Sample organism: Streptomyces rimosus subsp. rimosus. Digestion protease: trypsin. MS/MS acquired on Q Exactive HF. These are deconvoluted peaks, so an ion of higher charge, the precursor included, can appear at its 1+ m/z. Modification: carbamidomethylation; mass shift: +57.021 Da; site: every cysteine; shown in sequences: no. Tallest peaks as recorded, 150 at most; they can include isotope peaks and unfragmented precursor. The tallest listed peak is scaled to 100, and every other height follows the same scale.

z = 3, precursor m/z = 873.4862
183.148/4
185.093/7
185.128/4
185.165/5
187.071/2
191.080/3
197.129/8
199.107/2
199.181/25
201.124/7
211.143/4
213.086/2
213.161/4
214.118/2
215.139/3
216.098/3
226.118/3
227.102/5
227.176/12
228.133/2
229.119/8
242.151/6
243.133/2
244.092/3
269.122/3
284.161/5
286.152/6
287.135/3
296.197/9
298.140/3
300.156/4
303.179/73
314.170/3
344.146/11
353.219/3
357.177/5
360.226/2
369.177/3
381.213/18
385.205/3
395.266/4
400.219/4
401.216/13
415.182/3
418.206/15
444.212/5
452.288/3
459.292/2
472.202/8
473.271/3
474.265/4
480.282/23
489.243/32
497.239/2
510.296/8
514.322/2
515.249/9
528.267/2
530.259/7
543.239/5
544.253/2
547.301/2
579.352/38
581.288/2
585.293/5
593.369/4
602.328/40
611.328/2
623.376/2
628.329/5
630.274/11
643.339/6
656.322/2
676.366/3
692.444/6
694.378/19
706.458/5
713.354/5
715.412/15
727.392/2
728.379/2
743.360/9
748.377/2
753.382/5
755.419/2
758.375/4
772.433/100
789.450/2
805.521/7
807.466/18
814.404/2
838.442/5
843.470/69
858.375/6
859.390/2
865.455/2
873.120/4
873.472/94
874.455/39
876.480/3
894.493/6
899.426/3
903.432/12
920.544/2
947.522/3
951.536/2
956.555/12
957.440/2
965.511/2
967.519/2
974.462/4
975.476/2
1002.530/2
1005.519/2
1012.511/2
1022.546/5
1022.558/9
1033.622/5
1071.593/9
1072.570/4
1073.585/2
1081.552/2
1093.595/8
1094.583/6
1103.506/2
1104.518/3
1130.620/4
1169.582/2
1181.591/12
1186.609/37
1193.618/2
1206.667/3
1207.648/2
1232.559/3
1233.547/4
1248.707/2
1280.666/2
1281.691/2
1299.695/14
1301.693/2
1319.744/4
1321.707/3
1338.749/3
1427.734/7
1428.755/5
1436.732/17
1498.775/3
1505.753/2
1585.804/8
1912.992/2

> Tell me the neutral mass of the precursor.
2617.437 Da, where the mass equals 3 times (m/z − 1.00728).

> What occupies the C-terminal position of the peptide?
It is arginine (R).

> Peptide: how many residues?
26 amino acid residues.

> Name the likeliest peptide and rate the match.
LIPSPVVVDISAGALDDLAGLLADQR - firm

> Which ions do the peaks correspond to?
IP-CO internal (183.148), PS internal (185.093), AL internal (185.128), AD internal (187.071), PV internal (197.129), a2 (199.181), IS internal (201.124), IP internal (211.143), SAG internal (216.098), b2 (227.176), DI internal (229.119), GAL internal (242.151), DQ internal (244.092), SPV internal (284.161), y2-NH3 (286.152), SAGA internal (287.135), PVV internal (296.197), ALD internal (300.156), y2 (303.179), VVD internal (314.170), LDD internal (344.146), GALD internal (357.177), PSPV internal (381.213), PVVV internal (395.266), ALDD internal (415.182), y3 (418.206), PSPVV internal (480.282), y4 (489.243), PVVVD internal (510.296), PSPVVV internal (579.352), y5 (602.328), PVVVDI internal (623.376), b7 (706.458), y6 (715.412), y7 (772.433), b8 (805.521), y8 (843.470), b9 (920.544), y9 (956.555), y11-NH3 (1169.582), y11 (1186.609), y12-H2O (1281.691), y12 (1299.695), y19 (1912.992)